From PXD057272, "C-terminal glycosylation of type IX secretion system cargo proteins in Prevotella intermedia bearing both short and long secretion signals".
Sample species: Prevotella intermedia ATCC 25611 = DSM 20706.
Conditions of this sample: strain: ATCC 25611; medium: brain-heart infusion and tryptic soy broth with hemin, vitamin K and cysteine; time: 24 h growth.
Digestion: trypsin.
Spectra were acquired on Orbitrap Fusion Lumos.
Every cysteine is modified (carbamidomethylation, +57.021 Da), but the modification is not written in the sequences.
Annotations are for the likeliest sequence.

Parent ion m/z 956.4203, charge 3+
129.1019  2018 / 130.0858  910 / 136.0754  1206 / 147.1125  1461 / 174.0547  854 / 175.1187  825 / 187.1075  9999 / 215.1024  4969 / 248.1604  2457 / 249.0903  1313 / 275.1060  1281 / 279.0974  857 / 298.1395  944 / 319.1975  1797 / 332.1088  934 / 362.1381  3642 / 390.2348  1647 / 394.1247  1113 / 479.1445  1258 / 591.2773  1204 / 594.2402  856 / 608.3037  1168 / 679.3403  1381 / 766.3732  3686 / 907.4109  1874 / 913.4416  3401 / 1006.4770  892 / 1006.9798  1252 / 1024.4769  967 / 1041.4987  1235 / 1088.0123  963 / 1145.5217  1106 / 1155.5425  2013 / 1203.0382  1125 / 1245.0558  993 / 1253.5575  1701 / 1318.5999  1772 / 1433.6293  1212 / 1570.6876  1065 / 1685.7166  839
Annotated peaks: 147.1125 y1 +K | 248.1604 y2 +T | 319.1975 y3 +A | 390.2348 y4 +A | 608.3037 y5 +W(+31.99) | 679.3403 y6 +A | 766.3732 y7 +S | 913.4416 y8 +F | 1041.4987 y9 +Q | 1155.5425 y10 +N | 1318.5999 y11 +Y | 1433.6293 y12 +D | 1570.6876 y13 +H | 1685.7166 y14 +D | 907.4109 y15^2 +K | 1006.4770 y17^2 +VV | 1088.0123 y18^2 +Y | 1145.5217 y19^2 +D | 1203.0382 y20^2 +D | 1253.5575 y21^2 +T | 215.1024 b2 +DV | 362.1381 b3 +M(+15.99) | 129.1019 y1-18 | 130.0858 y1-17 | 591.2773 y5-17 | 1024.4769 y9-17 | 1245.0558 y21-17^2 | 298.1395 b3-64 | 187.1075 a2 | 249.0903 internal M(+15.99)T | 279.0974 internal DY | 332.1088 internal TDD | 394.1247 internal DDY | 479.1445 internal M(+15.99)TDD | 136.0754 Imm-Y | 1006.9798 y17^2 M+1
Proposed peptides:
1) DVM(+15.99)TDDYVVKDHDYNQFSAW(+31.99)AATK	90%
Modifications: oxidation on M3 and dioxidation on W20 | Theoretical neutral mass: 2866.2392 Da | Error: -0.0 ppm | Bond coverage: 21 of 23 | Protein match: RagB/SusD family nutrient uptake outer membrane protein (CUB97_06185, A0A2M8M9H4) | Species: Prevotella intermedia | Residues whose order the peaks leave open: D1-V2